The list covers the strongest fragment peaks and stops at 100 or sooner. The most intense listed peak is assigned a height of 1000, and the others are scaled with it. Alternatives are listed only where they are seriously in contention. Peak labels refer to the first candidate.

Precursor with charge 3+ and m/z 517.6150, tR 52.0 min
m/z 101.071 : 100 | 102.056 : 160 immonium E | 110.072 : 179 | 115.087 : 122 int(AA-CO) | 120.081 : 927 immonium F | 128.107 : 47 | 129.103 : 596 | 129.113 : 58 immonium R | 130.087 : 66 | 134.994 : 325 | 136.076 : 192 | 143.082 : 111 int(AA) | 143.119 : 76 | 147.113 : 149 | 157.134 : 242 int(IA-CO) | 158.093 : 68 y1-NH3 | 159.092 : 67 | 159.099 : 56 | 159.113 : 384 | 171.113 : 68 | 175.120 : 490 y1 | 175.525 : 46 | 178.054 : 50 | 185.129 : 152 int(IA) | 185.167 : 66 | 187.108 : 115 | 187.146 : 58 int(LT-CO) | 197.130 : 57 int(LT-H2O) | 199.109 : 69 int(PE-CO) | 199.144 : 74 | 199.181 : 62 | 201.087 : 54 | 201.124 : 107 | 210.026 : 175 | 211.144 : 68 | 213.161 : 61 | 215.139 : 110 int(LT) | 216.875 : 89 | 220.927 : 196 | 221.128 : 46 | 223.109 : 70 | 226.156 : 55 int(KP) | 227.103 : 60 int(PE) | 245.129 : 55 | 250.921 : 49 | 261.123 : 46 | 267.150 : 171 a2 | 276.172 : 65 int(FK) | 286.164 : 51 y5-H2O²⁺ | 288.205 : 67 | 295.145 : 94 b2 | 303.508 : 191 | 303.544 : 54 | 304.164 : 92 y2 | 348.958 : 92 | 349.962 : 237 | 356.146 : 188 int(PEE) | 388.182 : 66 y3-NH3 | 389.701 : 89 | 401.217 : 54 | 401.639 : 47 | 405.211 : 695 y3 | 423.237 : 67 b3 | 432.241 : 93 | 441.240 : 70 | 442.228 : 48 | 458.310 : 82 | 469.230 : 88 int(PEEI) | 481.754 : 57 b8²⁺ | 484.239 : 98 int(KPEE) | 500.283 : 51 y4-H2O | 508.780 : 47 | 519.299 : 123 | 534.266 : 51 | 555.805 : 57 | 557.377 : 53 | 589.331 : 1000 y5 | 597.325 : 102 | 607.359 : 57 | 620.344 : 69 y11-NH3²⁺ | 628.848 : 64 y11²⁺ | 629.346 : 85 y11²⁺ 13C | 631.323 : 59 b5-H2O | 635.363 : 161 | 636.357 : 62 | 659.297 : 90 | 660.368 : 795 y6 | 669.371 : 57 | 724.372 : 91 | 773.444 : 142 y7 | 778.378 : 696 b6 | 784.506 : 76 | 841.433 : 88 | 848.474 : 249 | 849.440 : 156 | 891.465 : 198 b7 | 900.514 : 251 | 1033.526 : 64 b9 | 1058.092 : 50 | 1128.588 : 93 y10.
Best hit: FFKPEEIAALTER - 0.99
Modifications: none
Calculated monoisotopic mass: 1549.8140 Da
Mass error: +5.9 ppm
Matched intensity: 54%
Bond coverage: 9 of 12
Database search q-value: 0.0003

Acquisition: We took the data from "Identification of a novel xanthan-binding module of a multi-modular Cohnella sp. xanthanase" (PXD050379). In terms of species, the sample is from Cohnella sp. Sample details: strain: 56 VKM B-36720; genome: JAZDQE000000000; material: culture supernatant (secretome); extract: in-gel tryptic digest. The proteins underwent trypsin digestion. Instrument used: Q Exactive HF. Fragmentation used: HCD.